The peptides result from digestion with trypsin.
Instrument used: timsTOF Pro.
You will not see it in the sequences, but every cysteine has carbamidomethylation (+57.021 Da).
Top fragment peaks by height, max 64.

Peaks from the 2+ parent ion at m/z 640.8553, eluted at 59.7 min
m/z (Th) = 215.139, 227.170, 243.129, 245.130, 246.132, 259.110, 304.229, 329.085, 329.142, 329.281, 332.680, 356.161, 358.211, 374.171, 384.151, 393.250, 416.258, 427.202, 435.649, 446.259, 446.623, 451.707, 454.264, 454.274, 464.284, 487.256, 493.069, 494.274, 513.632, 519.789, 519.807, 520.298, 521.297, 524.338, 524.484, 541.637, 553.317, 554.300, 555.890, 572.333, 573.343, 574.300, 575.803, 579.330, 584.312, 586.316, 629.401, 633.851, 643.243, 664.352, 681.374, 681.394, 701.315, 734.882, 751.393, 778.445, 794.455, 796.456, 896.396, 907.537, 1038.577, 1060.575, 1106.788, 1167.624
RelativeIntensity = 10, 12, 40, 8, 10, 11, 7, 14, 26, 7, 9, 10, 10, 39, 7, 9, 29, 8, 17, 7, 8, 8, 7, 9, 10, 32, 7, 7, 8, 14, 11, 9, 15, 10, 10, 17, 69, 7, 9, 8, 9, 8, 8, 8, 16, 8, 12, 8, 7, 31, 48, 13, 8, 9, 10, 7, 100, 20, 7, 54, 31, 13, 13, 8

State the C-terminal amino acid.
Arginine (R).

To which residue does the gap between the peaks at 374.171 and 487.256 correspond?
That is a gap of 113.085, so it matches leucine or isoleucine (L/I) (residue mass 113.084).

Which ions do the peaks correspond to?
416.258 y3 +QIR, 553.317 y4 +H, 681.374 y5 +Q, 794.455 y6 +L, 907.537 y7 +L, 454.274 y7(2+), 1038.577 y8 +M, 519.789 y8(2+), 1167.624 y9 +E, 584.312 y9(2+), 243.129 b2 +LE, 374.171 b3 +M, 487.256 b4 +L, 664.352 y5-NH3, 332.680 y5-NH3(2+), 575.803 y9-NH3(2+), 356.161 b3-H2O, 215.139 a2, 245.130 internal-ML, 358.211 internal-MLL

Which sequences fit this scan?
1) LEMLLQHQIR (confidence 0.99)

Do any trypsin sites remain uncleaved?
Zero.

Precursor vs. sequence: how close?
The computed m/z is 640.8608; the error is therefore -8.6 ppm.